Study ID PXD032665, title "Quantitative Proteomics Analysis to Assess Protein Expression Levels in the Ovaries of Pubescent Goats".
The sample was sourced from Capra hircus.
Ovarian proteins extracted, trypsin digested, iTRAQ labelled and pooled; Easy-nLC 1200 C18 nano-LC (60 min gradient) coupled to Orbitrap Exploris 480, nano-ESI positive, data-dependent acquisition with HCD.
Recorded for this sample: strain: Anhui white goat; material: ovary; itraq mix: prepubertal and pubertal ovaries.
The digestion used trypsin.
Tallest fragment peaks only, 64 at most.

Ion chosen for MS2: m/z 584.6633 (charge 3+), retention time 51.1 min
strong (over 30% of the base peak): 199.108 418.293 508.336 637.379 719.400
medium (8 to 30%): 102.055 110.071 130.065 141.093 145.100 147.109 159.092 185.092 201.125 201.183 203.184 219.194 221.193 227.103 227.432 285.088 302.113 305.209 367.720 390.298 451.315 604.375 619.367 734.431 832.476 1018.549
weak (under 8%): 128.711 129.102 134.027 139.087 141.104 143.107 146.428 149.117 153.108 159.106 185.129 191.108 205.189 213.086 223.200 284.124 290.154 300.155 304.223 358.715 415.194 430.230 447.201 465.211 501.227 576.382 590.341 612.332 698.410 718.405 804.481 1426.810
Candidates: {"[+304.2054]-IWDLADPEGK[+304.2054]": "99%"}
Modifications: an iTRAQ 8-plex tag on the N-terminus and an iTRAQ 8-plex tag on K10
Molecular formula: C66[13C]14H126N18[15N]2O23
Theoretical neutral mass: 1750.9715 Da
Bond coverage: 8 of 9
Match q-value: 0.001
Order not fixed by the main ion series: A5-D6
Fragment matches: 102.055: immonium E, 159.092: immonium W, 185.092: int DP-CO, 185.129: int LA, 199.108: int PE-CO, 213.086: int DP, 227.103: int PE, 284.124: int ADP, 300.155: int DLA, 302.113: int WD, 305.209: cleaved tag, 358.715: y4-H2O++, 367.720: y4++, 390.298: a1, 415.194: int WDL, 418.293: b1, 451.315: y1, 508.336: y2, 576.382: a2, 604.375: b2, 619.367: y3-H2O, 637.379: y3, 719.400: b3, 734.431: y4, 832.476: b4, 1018.549: b6